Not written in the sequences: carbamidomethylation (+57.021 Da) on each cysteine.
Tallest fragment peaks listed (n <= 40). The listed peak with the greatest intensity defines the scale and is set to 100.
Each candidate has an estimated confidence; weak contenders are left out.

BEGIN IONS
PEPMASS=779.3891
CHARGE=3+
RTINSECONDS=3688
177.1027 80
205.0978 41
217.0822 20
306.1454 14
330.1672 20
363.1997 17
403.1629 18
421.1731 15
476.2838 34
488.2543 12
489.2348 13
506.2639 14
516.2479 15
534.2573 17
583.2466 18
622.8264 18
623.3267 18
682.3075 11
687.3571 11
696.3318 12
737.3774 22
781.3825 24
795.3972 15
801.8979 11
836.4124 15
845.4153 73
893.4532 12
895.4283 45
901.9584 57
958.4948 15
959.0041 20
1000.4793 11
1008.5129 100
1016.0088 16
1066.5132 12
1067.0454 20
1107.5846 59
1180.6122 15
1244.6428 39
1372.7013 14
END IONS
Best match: GFTDLLSETGAHVLNSW[Dioxidation]LSTR
ID confidence: good
Could also be: none
Calculated mass: 2335.1444 Da | Matched intensity: 84% | Backbone bonds with an ion: 15 of 20 | Measured neutral mass: 2335.145 Da
Explained peaks: 177.1027 (a2+) | 205.0978 (b2+) | 217.0822 (internal-TD) | 306.1454 (b3+) | 330.1672 (internal-TDL) | 363.1997 (y3+) | 403.1629 (b4-H2O+) | 421.1731 (b4+) | 476.2838 (y4+) | 506.2639 (a5+) | 516.2479 (b5-H2O+) | 534.2573 (b5+) | 622.8264 (y10++) | 623.3267 (y10++ iso1) | 737.3774 (y13++) | 781.3825 (y6+) | 801.8979 (y14++) | 836.4124 (y15-H2O++) | 845.4153 (y15++) | 895.4283 (y7+) | 901.9584 (y16++) | 958.4948 (y17++) | 959.0041 (y17++ iso1) | 1008.5129 (y8+) | 1016.0088 (y18++) | 1107.5846 (y9+) | 1244.6428 (y10+) | 1372.7013 (y12+)

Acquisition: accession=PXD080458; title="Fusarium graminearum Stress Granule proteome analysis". The sample originates from Fusarium graminearum. Sample conditions: extract: stress granule-enriched fraction. Enzymatic digestion was performed using trypsin. The instrument was Q Exactive.